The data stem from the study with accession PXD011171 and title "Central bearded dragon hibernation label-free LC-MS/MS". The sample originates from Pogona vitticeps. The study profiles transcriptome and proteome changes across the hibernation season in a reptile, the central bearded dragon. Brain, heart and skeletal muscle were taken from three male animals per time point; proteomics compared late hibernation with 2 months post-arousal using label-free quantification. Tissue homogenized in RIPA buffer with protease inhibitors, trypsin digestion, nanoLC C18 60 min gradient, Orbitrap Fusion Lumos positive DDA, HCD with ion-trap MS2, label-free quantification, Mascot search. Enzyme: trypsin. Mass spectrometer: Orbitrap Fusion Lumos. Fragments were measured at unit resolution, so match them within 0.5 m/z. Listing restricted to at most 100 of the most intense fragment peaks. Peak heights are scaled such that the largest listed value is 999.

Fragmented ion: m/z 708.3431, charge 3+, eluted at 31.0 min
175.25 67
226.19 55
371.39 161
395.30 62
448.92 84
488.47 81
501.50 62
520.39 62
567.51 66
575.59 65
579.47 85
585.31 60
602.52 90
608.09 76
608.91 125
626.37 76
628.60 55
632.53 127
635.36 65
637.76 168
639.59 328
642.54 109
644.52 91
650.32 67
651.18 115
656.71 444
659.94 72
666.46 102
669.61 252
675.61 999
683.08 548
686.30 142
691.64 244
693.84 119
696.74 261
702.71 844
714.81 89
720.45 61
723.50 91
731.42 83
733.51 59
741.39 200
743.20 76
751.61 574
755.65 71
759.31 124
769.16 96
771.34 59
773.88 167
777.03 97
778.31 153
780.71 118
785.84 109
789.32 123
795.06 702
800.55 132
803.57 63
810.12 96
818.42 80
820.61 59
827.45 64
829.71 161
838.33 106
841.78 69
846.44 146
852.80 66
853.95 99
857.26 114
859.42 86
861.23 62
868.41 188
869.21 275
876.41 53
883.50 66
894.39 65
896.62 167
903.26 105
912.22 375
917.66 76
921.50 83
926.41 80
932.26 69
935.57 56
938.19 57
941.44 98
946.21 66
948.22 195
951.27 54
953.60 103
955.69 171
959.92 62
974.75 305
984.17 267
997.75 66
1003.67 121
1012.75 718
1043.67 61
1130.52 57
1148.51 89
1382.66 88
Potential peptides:
#1 VGGSSFSHSGASSPHPAAGNRR [99%]
Mods: none
Mass error: +1.0 ppm
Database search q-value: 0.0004
Residues the ladder does not order: G10-A11, P14-H15, P16-R21
Marked peaks: 175.25: y1, 371.39: y7 2+ or b8-H2O 2+, 575.59: y11 2+, 579.47: y17 3+, 626.37: y6-H2O, 639.59: y13 2+, 656.71: y20 3+, 675.61: y21 3+, 683.08: y14 2+, 702.71: parent-H2O 3+, 723.50: y7-H2O, 731.42: b16-H2O 2+ or a8, 741.39: y7, 751.61: y15 2+, 759.31: b8, 795.06: y16 2+, 818.42: a9, 846.44: b9, 868.41: y17 2+, 912.22: y18 2+, 955.69: y19 2+, 984.17: y20 2+, 1003.67: y21-H2O 2+, 1012.75: y21 2+, 1130.52: b13-H2O, 1148.51: b13, 1382.66: b15